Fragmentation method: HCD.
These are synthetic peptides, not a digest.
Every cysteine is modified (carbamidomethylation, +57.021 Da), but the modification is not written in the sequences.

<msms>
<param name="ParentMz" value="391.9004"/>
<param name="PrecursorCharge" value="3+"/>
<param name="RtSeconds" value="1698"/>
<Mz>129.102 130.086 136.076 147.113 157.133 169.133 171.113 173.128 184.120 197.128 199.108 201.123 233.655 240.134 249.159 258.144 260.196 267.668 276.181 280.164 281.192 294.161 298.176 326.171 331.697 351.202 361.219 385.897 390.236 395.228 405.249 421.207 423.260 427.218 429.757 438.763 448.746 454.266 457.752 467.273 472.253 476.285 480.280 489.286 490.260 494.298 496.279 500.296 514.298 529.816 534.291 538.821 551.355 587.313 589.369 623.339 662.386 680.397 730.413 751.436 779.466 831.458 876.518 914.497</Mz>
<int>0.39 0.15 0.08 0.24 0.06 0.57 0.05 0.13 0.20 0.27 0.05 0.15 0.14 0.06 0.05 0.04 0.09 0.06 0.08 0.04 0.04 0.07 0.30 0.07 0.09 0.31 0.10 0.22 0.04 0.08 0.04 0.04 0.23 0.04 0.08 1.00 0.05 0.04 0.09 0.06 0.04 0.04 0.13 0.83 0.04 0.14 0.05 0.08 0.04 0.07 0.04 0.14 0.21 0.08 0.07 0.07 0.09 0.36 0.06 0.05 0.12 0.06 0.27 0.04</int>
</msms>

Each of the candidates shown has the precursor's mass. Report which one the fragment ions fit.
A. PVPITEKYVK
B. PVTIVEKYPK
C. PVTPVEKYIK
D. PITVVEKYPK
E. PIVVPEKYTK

Candidate C: PVTPVEKYIK.

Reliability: 0.99
Fragment assignments:
129.102	y1-H2O+
130.086	y1-NH3+
136.076	imm Y
147.113	y1+
169.133	a2+
171.113	int TP-CO
173.128	int VT-CO
197.128	b2+
199.108	int TP
201.123	int VT
240.134	int EK-H2O
258.144	int EK
260.196	y2+
267.668	y4-NH3++
276.181	y4++
280.164	b3-H2O+
298.176	b3+
326.171	int PVE
331.697	y5-H2O++
385.897	precursor-H2O+++
390.236	y6++
395.228	b4+
405.249	y3-H2O+
421.207	int EKY
423.260	y3+
427.218	int TPVE
429.757	y7-H2O++
438.763	y7++
448.746	b8-H2O++
454.266	int PVEK
457.752	b8++
476.285	b5-H2O+
480.280	y8-H2O++
489.286	y8++
494.298	b5+
514.298	b9++
529.816	y9-H2O++
534.291	int EKYI
538.821	y9++
551.355	y4+
623.339	b6+
662.386	y5-H2O+
680.397	y5+
730.413	int PVEKYI
751.436	b7+
779.466	y6+
876.518	y7+
914.497	b8+